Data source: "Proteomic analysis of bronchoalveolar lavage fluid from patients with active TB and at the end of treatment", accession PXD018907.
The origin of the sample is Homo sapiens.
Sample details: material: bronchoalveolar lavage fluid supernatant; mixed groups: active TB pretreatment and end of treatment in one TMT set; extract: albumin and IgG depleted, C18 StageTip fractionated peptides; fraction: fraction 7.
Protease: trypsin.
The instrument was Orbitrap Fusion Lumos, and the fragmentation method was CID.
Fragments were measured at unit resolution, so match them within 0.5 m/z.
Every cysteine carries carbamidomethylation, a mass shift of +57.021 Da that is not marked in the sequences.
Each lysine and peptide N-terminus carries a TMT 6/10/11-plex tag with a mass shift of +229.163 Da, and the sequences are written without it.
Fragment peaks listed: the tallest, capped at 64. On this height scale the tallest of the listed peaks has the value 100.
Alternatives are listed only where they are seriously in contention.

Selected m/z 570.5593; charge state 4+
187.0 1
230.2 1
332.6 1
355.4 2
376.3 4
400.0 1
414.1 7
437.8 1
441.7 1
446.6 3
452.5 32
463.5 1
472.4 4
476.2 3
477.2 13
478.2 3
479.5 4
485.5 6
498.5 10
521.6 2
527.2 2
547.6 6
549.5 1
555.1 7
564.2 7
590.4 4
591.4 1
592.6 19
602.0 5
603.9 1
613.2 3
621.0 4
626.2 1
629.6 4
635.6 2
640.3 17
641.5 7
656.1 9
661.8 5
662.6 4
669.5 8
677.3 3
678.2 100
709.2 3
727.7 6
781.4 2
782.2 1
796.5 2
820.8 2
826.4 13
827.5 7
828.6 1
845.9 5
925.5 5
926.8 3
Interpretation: not identified